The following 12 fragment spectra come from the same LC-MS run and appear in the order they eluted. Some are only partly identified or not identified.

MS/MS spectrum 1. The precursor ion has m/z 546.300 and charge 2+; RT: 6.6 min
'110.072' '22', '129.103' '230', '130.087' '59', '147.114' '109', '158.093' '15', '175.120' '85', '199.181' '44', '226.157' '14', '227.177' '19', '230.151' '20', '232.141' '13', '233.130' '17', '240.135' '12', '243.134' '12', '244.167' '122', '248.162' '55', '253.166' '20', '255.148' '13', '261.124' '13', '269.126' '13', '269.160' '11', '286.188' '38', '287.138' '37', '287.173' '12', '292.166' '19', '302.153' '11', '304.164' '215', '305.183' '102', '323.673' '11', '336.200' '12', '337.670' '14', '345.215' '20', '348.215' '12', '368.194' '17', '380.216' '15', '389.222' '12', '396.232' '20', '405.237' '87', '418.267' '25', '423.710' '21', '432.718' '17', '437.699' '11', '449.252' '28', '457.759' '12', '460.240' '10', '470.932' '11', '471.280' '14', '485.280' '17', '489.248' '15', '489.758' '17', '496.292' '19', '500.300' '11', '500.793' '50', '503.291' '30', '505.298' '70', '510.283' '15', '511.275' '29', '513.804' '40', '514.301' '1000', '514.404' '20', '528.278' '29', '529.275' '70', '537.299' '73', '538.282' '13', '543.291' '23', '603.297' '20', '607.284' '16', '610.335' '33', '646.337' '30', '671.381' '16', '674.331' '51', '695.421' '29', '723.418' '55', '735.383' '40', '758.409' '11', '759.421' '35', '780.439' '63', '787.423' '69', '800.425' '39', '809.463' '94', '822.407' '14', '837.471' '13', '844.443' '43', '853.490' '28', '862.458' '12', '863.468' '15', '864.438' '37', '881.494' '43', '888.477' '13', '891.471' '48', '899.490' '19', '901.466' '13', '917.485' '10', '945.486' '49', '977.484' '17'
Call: LREGM[Oxidation]AIGTK
Confidence: secure, 99%
Backbone bonds with an ion: 7 of 9; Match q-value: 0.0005; Protein's organism: Acididesulfobacillus acetoxydans
Assignments: precursor-CH4SO++ at 514.301, y1-H2O+ at 129.103, y1+ at 147.114, y3+ at 305.183, precursor-H2O++ at 537.299, b7+ at 787.423, b8-CH4SO+ at 780.439, y1-NH3+ at 130.087, b7-CH4SO+ at 723.418, y2+ at 248.162, b6+ at 674.331, b9+ at 945.486, b8+ at 844.443, b9-CH4SO+ at 881.494, a7+ at 759.421, b6-CH4SO+ at 610.335, a6+ at 646.337, y4+ at 418.267, y2-H2O+ at 230.151, b5+ at 603.297, b2-NH3+ at 253.166, y9++ at 489.758, y8+ at 822.407, b6++ at 337.670, y9-CH4SO++ at 457.759, y3-H2O+ at 287.173, y8-CH4SO+ at 758.409, b5++ at 302.153

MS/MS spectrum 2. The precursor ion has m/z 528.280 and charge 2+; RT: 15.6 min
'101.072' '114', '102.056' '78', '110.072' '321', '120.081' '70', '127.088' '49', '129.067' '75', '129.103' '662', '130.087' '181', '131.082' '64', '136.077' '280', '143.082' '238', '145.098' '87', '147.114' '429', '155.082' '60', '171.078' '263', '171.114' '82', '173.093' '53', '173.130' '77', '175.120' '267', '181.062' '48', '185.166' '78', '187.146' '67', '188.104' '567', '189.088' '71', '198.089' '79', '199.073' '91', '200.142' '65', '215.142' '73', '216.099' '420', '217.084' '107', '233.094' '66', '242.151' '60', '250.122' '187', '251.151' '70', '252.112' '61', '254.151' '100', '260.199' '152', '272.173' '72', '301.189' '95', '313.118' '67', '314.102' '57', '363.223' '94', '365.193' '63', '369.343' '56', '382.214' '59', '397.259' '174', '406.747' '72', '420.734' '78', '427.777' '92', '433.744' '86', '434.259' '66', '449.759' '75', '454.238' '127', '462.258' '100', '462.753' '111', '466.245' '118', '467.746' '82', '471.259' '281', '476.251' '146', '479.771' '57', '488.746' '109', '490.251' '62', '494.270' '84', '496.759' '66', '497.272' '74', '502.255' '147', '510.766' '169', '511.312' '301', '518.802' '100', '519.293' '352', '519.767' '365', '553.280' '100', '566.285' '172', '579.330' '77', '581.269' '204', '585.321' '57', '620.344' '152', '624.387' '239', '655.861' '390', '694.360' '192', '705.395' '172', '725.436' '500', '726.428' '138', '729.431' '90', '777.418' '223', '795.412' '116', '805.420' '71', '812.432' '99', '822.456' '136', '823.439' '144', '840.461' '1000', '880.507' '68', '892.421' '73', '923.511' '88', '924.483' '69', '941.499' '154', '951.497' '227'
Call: unassigned

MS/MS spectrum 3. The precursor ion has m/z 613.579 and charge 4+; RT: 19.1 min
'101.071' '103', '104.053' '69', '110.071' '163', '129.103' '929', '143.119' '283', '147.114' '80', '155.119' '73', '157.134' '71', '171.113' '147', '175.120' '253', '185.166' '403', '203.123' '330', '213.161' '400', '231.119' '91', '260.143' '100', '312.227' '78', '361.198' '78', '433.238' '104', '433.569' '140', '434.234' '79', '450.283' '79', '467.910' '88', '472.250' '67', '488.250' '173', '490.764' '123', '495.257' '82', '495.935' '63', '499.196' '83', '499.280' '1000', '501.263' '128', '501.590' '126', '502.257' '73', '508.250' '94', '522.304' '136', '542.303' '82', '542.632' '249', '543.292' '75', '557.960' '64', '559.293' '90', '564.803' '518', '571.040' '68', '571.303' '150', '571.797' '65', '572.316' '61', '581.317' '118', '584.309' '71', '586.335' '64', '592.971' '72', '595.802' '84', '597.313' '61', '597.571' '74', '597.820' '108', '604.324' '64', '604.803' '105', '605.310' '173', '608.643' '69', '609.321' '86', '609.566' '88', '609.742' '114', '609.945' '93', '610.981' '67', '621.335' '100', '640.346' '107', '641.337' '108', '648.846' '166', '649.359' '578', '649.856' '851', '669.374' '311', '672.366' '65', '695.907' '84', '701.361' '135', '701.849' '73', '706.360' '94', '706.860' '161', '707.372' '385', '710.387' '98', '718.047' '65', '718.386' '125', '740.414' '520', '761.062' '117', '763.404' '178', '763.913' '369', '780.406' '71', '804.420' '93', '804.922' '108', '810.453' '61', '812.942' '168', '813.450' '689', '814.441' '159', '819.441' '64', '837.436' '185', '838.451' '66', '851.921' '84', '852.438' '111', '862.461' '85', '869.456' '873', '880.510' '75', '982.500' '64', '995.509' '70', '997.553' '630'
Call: AVEHAIKGM[Oxidation]LPHNSLGAQMFRK
Confidence: favoured, 70%
Lower-ranked matches: AVEHAIKGMLPHNSLGAQM[Oxidation]FRK - outside chance, 15%
The fragments leave the site open.
Protein's organism: Acididesulfobacillus acetoxydans
Assignments (best match): y1-H2O+ at 129.103, a2+ at 143.119, y7+ at 837.436, y6-NH3+ at 763.404, immonium H at 110.071, b2+ at 171.113, b14+++ at 501.263, y19+++ isotope at 718.386, y4+ at 581.317, y20+++ at 761.062, precursor-CH4SO++++ isotope at 597.820, immonium Q at 101.071, b6+ at 621.335, b5+ at 508.250, precursor-NH3++++ at 609.321, y15++ at 851.921, y1+ at 147.114, y3+ at 450.283, b12+++ at 434.234, precursor-CH4SO++++ at 597.571, y6+ at 780.406, immonium M at 104.053, b13+++ at 472.250, y16+++ at 610.981, y19+++ at 718.047, y18+++ at 672.366, b16+++ at 557.960
Likely interfering peptide: VMKEAFYIAR, charge 2, m/z 614.34; its peaks: y1+ at 175.120, b2+ at 231.119, b4+ at 488.250, y4+ at 522.304, b5+ at 559.293, y5+ at 669.374, b6+ at 706.360, y6+ at 740.414, y7+ at 869.456, b8+ at 982.500, y8+ at 997.553

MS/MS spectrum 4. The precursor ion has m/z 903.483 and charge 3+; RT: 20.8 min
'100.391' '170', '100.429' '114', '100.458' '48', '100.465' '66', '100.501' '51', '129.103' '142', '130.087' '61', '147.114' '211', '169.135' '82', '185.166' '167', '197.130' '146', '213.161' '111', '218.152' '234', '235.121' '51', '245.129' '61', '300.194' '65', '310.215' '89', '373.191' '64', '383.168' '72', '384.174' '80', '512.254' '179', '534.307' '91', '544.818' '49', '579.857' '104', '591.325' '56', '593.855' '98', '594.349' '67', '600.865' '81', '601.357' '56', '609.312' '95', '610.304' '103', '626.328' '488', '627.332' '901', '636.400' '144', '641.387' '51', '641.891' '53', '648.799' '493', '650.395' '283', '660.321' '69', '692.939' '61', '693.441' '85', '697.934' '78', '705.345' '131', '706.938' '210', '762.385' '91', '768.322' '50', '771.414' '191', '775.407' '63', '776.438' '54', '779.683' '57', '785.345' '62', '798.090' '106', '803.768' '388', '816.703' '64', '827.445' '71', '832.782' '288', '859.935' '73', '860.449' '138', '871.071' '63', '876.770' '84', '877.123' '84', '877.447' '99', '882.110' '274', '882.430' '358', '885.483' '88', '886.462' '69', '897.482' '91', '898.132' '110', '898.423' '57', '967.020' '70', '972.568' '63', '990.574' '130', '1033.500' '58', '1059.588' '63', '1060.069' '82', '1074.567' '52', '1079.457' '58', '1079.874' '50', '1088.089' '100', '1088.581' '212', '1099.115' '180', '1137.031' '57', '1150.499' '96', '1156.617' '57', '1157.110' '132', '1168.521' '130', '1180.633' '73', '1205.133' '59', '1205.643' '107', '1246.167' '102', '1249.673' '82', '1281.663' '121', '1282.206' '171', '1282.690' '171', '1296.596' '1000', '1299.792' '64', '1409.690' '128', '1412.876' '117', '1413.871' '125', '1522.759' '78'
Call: LVSPHGGKLTPVLLPESERADYMAK
Confidence: probable, 90%
Backbone bonds with an ion: 14 of 24; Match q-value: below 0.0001; Protein's organism: Acididesulfobacillus acetoxydans
Assignments: y11+ at 1296.596, y11++ at 648.799, y22+++ at 803.768, b13++ at 650.395, y2+ at 218.152, y20++ isotope at 1088.581, y1+ at 147.114, b14++ at 706.938, b21++ at 1099.115, y4+ at 512.254, a2+ at 185.166, y1-H2O+ at 129.103, y21++ isotope at 1157.110, y12++ at 705.345, b10+ at 990.574, y12+ at 1409.690, b14+ isotope at 1413.871, b24++ at 1281.663, b14+ at 1412.876, b2+ at 213.161, y22++ isotope at 1205.643, b23++ at 1246.167, y20++ at 1088.089, b12++ at 593.855, b5+ at 534.307, precursor-H2O+++ at 897.482, internal-PVL at 310.215, b14-H2O++ at 697.934, y13+ at 1522.759, b22++ at 1180.633, y15++ at 859.935, y17++ at 967.020, b3+ at 300.194, b13+ at 1299.792, b10-H2O+ at 972.568, y19++ at 1059.588, y1-NH3+ at 130.087, y22++ at 1205.133, y21++ at 1156.617, b6+ at 591.325, b8+ at 776.438, b13-NH3++ at 641.891, b13-H2O++ at 641.387

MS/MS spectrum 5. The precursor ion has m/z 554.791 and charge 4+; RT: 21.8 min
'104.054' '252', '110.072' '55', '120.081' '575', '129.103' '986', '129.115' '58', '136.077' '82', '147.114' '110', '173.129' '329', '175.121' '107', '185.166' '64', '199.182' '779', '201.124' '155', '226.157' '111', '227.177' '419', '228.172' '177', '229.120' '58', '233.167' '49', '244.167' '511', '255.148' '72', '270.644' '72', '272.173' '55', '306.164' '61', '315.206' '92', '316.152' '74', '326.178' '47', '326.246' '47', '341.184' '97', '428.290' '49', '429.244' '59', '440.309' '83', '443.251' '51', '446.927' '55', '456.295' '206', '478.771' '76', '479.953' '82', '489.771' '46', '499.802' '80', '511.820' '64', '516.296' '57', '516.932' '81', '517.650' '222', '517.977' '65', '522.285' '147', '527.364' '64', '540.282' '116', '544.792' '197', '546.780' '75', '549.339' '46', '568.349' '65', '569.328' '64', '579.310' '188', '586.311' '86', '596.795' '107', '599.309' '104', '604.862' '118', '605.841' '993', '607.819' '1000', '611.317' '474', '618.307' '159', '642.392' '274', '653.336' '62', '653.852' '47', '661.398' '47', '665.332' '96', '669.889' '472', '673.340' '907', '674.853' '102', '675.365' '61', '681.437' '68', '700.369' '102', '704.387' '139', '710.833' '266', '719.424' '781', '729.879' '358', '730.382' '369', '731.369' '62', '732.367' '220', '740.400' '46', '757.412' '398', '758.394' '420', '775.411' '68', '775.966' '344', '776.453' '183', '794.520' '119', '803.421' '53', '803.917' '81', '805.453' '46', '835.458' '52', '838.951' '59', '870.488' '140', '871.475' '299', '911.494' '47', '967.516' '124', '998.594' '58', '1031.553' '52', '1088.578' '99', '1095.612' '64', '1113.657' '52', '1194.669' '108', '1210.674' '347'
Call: KGEPQAFLMGNSATGRDLAPR
Confidence: secure, 99%
Backbone bonds with an ion: 12 of 20; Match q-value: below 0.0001; Protein's organism: Acididesulfobacillus acetoxydans
Assignments: y12++ at 607.819, y13++ at 673.340, immonium F at 120.081, b6+ at 611.317, b7+ at 758.394, y14++ isotope at 730.382, y14++ at 729.879, b8+ at 871.475, immonium M at 104.054, y4+ at 456.295, y11++ at 579.310, y10++ at 522.285, b5+ at 540.282, y1+ at 175.121, y12-NH3++ at 599.309, y15++ isotope at 803.917, y9++ at 478.771, b5++ at 270.644, y2-NH3+ at 255.148, b6++ at 306.164, immonium R at 129.115, y2+ at 272.173, y15++ at 803.421, y8++ at 443.251, y3-NH3+ at 326.178
Likely interfering peptide: IIVKPDKIDDVLAPK, charge 3, m/z 555.34; its peaks: y1+ at 147.114, b2+ at 227.177, y2+ at 244.167, y3+ at 315.206, b3+ at 326.246, y4+ at 428.290, y7+ at 757.412, b7+ at 794.520, y9+ at 998.594, y11+ at 1210.674

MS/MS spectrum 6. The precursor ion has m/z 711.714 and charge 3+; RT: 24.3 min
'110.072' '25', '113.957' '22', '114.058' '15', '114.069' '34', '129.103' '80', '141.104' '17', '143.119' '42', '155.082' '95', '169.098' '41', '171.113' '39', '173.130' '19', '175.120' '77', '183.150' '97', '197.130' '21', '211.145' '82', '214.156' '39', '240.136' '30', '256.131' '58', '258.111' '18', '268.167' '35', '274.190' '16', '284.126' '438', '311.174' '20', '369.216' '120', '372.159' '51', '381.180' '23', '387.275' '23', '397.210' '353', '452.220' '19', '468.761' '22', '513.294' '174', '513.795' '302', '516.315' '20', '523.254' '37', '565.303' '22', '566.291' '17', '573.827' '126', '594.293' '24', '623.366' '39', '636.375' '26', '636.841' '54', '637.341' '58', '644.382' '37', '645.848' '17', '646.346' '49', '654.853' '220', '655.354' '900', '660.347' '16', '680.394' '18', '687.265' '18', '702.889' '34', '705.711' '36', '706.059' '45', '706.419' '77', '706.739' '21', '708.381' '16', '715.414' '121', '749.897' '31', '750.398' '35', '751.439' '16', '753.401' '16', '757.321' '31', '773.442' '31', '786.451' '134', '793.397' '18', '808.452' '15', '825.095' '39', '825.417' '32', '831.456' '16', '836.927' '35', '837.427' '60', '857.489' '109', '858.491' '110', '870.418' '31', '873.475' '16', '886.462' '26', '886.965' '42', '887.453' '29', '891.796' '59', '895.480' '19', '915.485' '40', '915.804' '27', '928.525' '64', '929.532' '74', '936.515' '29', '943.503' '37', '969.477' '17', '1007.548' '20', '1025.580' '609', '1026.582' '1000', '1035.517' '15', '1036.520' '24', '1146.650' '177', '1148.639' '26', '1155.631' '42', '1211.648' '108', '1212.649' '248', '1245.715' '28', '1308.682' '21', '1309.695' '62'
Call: QIM[Oxidation]EDAAIVPIYHSKVFR
Confidence: probable, 90%
Backbone bonds with an ion: 8 of 17; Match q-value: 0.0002; Protein's organism: Acididesulfobacillus acetoxydans
Assignments: y9+ at 1146.650, y9++ at 573.827, y12++ at 715.414, y1+ at 175.120, y12-H2O++ at 706.419, b3-NH3+ at 372.159, a2+ at 214.156, y10++ at 623.366, precursor-H2O+++ at 705.711, y6+ at 773.442, b7-H2O+ at 757.321, b8-H2O+ at 870.418, y7+ at 936.515, y10+ at 1245.715, y5+ at 636.375, immonium H at 110.072, y7++ at 468.761, y9-NH3++ at 565.303, b6-NH3+ at 687.265, b9-H2O+ at 969.477, y14++ at 808.452
Likely interfering peptide: IPGEPAAAAQELVR, charge 2, m/z 711.39; its peaks: b2+ at 211.145, b3+ at 268.167, y2+ at 274.190, y3+ at 387.275, b4+ at 397.210, y4+ at 516.315, y7+ at 786.451, y8+ at 857.489, y9+ at 928.525, y10+ at 1025.580, b11+ at 1035.517, y12+ at 1211.648

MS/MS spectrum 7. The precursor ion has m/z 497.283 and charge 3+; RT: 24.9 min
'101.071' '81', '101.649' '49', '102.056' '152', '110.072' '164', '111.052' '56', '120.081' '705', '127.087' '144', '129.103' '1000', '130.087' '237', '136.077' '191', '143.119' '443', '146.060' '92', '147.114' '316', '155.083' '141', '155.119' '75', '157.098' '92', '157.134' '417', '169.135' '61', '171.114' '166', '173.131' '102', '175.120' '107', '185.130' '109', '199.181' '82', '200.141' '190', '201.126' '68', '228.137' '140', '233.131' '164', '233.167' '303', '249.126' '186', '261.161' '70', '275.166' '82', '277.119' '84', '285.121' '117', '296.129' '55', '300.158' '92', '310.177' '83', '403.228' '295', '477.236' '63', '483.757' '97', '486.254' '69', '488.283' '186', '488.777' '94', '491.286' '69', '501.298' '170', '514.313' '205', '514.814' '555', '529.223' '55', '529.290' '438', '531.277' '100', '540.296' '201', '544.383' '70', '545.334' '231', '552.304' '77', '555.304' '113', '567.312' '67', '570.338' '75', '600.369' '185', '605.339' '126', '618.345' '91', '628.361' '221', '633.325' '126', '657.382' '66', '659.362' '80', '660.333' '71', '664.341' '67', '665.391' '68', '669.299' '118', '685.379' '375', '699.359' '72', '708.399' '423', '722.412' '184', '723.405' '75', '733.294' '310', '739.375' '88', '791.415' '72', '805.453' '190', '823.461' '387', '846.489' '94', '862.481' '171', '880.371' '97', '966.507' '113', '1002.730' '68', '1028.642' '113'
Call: LRGMAVGPYADLVK
Confidence: probable, 90%
Backbone bonds with an ion: 6 of 13; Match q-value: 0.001; Protein's organism: Acididesulfobacillus acetoxydans
Assignments: y1-H2O+ at 129.103, b5+ at 529.290, y6+ at 708.399, b7+ at 685.379, y1+ at 147.114, y7++ at 403.228, y1-NH3+ at 130.087, y5+ at 545.334, b6+ at 628.361, immonium Y at 136.077, y7+ at 805.453, a6+ at 600.369, y8+ at 862.481, a5+ at 501.298, b2-NH3++ at 127.087, internal-AVG at 228.137, internal-ADL at 300.158, precursor-H2O+++ at 491.286
Likely interfering peptide: GLTGLEIYK, charge 2, m/z 497.29; its peaks: b2+ at 171.114, y2+ at 310.177, y4+ at 552.304, y5+ at 665.391, y6+ at 722.412, y7+ at 823.461

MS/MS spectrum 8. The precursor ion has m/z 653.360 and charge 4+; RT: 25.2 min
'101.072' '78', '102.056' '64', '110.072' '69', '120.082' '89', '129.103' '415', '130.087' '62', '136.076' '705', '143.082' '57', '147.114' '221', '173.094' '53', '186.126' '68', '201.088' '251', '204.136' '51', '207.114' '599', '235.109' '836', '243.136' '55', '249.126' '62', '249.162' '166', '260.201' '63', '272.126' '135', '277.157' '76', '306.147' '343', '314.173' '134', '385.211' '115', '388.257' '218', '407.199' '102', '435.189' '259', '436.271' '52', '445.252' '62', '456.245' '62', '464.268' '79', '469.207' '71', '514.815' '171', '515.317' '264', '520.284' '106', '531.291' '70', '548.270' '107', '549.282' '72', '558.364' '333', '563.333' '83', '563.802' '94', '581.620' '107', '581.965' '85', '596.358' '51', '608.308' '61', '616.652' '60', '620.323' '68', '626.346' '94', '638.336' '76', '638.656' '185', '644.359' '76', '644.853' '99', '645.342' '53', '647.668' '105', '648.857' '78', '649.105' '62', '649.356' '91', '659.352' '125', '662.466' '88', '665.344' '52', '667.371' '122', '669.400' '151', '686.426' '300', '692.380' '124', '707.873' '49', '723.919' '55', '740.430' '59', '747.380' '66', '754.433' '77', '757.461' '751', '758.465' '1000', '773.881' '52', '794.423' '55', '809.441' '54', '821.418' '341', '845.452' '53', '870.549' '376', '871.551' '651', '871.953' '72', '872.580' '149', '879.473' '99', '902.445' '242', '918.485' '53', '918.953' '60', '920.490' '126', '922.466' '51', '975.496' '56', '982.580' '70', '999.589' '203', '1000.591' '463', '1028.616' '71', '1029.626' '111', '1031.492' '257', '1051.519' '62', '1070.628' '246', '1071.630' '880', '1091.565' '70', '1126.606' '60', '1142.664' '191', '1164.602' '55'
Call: GLRGGQGKVEITHILEEGKGEFAGK
Confidence: probable, 90%
Backbone bonds with an ion: 11 of 24; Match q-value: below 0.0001; Protein's organism: Acididesulfobacillus acetoxydans
Assignments: y1-H2O+ at 129.103, y1+ at 147.114, y17-NH3++ at 920.490, b13++ at 667.371, y16++ at 879.473, b7+ at 626.346, precursor-NH3++++ isotope at 649.356, immonium F at 120.082, immonium Q at 101.072, precursor-H2O++++ at 648.857, b8+ at 754.433, immonium H at 110.072, y2-H2O+ at 186.126, immonium E at 102.056, y10+ at 1051.519, y1-NH3+ at 130.087, precursor-NH3++++ at 649.105, b13+++ at 445.252, y6+ at 608.308, b14++ at 723.919, y11+ at 1164.602, y9+ at 922.466, y2+ at 204.136, y13++ at 707.873
Likely interfering peptide: YAAELAQGIGAIK, charge 2, m/z 652.87; its peaks: b2+ at 235.109, y2+ at 260.201, b3+ at 306.147, y4+ at 388.257, b4+ at 435.189, y6+ at 558.364, y7+ at 686.426, y8+ at 757.461, y9+ at 870.549, y10+ at 999.589, y11+ at 1070.628

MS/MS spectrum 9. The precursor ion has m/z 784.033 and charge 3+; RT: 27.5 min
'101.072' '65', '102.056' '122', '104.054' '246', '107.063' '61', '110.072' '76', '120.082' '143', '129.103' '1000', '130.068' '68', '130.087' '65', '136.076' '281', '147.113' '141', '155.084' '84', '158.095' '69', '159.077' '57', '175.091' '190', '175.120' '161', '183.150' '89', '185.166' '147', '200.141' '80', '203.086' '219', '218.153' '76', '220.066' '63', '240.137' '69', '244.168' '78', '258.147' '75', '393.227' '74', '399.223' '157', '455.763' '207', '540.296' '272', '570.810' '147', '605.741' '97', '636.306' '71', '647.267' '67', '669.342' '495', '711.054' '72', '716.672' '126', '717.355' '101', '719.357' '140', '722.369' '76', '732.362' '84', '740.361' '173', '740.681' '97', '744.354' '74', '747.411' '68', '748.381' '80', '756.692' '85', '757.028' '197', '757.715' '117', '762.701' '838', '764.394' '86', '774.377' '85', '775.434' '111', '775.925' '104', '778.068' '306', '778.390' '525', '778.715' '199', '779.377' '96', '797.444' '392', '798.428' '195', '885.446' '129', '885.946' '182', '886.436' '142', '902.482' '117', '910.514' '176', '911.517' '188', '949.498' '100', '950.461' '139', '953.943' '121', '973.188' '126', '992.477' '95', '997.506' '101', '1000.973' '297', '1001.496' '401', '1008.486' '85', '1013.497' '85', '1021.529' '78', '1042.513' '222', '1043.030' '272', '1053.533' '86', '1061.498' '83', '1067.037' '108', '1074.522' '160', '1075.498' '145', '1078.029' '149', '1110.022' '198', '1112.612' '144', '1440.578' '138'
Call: MAM[Oxidation]TESREEETELKEFFAR
Confidence: secure, 99%
Backbone bonds with an ion: 11 of 18; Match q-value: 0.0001; Protein's organism: Acididesulfobacillus acetoxydans
Assignments: precursor-CH4SO+++ at 762.701, y5+ at 669.342, y6+ at 797.444, y4+ at 540.296, immonium M at 104.054, b2+ at 203.086, y7++ at 455.763, y18++ at 1110.022, a2+ at 175.091, y7+ isotope at 911.517, y14++ at 885.946, y7+ at 910.514, y1+ at 175.120, y6++ at 399.223, y18-CH4SO++ at 1078.029, y9++ at 570.810, immonium F at 120.082, y15++ at 950.461, b12+ at 1440.578, y17+++ at 716.672, immonium E at 102.056, b10++ at 605.741, y16-NH3++ at 992.477, y3+ at 393.227, y1-NH3+ at 158.095, b11-H2O++ at 647.267

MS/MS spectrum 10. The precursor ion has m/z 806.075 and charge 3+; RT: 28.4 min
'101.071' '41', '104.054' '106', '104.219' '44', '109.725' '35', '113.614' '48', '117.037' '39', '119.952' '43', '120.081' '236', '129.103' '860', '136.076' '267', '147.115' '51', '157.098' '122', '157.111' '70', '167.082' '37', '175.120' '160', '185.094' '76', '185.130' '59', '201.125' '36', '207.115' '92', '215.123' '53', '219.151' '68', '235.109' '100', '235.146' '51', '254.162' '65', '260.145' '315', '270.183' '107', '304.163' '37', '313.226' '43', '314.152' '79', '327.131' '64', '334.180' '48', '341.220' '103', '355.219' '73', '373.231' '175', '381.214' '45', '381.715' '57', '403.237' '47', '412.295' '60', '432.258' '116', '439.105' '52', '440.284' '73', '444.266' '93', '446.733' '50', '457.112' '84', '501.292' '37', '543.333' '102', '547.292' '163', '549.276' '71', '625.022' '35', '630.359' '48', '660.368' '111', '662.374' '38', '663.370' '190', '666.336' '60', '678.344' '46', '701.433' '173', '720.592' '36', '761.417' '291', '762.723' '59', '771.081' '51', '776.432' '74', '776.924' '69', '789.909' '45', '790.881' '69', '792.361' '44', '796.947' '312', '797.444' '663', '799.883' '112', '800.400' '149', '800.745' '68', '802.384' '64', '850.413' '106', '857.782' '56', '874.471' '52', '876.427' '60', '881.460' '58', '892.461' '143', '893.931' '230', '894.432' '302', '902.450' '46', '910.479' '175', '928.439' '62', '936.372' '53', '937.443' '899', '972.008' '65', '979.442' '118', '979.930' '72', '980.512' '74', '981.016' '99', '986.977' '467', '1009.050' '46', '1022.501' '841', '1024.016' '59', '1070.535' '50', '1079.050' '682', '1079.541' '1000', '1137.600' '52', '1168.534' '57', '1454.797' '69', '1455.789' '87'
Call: MKIAVSSTGTTLESTMDQRFGR
Confidence: probable, 90%
Backbone bonds with an ion: 9 of 21; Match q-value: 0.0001; Protein's organism: Acididesulfobacillus acetoxydans
Assignments: y17++ at 937.443, y19++ at 1022.501, y20++ at 1079.050, y18++ at 986.977, b2+ at 260.145, y16++ isotope at 894.432, immonium F at 120.081, y16++ at 893.931, y5+ at 663.370, b3+ at 373.231, y1+ at 175.120, precursor-NH3+++ at 800.400, y14++ at 799.883, y15++ at 850.413, immonium M at 104.054, b5+ at 543.333, b4+ at 444.266, b3-H2O+ at 355.219, y1-H2O+ at 157.111, y14-H2O++ at 790.881, y17-H2O++ at 928.439, internal-KIAV at 412.295, y20-NH3++ at 1070.535, b6+ at 630.359, internal-KIA at 313.226, immonium Q at 101.071

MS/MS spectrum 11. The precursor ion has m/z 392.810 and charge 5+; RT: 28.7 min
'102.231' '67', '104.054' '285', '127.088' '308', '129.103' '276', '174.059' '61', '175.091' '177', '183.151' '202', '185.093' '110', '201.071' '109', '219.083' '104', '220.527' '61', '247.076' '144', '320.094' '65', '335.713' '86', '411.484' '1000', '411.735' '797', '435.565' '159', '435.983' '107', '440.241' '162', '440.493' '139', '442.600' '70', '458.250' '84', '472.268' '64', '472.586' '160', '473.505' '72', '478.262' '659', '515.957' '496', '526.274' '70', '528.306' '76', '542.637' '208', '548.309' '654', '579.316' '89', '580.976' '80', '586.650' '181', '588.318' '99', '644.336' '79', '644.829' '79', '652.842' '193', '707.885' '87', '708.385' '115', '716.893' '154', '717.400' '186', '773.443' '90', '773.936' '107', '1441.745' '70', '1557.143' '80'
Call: AMDPLKELMERTDRVR
Confidence: probable, 90%
Backbone bonds with an ion: 6 of 15; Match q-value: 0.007; Protein's organism: Acididesulfobacillus acetoxydans
Assignments: y11+++ at 478.262, y13+++ at 548.309, y12+++ at 515.957, immonium M at 104.054, y10++ at 652.842, y11++ isotope at 717.400, y14+++ at 586.650, a2+ at 175.091, y10+++ at 435.565, y11++ at 716.893, internal-MD at 247.076, y11-NH3++ at 708.385, y9++ at 588.318, y12++ at 773.443, y9-H2O++ at 579.316, y11-H2O++ at 707.885, y10-NH3++ at 644.336

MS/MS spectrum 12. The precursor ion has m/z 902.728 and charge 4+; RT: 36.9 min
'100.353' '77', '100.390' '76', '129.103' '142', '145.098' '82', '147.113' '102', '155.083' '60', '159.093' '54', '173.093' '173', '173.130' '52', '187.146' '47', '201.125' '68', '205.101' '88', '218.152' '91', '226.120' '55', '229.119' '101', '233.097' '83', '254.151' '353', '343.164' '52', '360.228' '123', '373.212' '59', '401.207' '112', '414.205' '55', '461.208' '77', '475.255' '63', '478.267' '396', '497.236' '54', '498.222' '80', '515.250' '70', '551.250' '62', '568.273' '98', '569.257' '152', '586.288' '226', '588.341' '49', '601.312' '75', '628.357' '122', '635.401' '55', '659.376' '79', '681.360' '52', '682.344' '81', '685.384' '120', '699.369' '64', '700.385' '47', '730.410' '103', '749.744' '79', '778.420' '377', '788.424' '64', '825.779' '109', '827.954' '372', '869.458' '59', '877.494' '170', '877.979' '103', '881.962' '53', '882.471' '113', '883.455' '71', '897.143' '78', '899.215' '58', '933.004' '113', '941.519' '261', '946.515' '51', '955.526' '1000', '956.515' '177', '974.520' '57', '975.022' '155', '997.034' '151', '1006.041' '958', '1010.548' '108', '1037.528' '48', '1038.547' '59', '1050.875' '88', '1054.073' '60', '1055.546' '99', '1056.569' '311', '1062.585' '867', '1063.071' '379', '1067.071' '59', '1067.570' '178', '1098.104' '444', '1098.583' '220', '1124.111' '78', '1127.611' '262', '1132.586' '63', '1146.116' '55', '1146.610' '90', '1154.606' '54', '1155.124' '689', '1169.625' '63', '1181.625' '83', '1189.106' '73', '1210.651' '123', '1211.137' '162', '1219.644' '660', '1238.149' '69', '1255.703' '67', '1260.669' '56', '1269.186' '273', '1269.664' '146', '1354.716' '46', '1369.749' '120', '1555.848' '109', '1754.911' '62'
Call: none found

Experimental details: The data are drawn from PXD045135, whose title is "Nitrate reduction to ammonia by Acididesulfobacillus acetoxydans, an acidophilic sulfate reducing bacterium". The sample was obtained from Acididesulfobacillus acetoxydans. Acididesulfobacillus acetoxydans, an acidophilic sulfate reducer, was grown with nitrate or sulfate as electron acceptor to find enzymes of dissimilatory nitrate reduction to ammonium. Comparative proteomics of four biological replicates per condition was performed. Conditions of this sample: strain: DSM 29876; material: cells; medium: anoxic basal medium with glycerol and yeast extract; time: mid-exponential phase; treatment: sulfate as electron acceptor (20 mM sulfate). Enzyme: trypsin. Fragmentation was carried out by HCD, with Orbitrap Exploris 480 as the instrument.